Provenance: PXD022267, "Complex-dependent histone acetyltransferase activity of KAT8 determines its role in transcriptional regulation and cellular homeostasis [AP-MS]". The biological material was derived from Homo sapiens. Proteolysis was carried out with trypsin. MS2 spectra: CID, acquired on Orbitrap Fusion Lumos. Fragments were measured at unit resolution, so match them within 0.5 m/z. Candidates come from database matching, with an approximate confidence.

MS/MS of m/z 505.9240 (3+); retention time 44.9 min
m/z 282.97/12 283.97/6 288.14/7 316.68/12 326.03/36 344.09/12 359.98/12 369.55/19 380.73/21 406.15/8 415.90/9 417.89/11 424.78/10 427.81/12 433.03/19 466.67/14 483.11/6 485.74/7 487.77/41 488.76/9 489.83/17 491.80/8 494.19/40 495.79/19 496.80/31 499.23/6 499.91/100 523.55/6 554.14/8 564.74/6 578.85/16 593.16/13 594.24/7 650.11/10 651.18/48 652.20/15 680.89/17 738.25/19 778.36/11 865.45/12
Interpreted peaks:
- 326.03: y6++
- 359.98: y3
- 369.55: y7++
- 380.73: b6-H2O++
- 433.03: b7++
- 496.80: y10-H2O++ or y4
- 499.91: parent-H2O+++
- 554.14: y5
- 578.85: b10++
- 593.16: b4
- 650.11: b5
- 651.18: y6
- 652.20: y6 iso1
- 738.25: y7
- 778.36: b6
- 865.45: b7
Candidate sequences:
- [TMTpro]-GSGSGQSPGHGQR - confident, 99%
Modified residues: a TMTpro tag on the N-terminus; Elemental formula: C54[13C]7H99N21[15N]2O22; Monoisotopic mass: 1514.7511 Da; Precursor error: -0.6 ppm; Share of listed intensity explained: 56%; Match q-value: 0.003; Source protein: Hornerin (HRNR, Q86YZ3); Taxon: Homo sapiens; Neutral mass: 1514.750 Da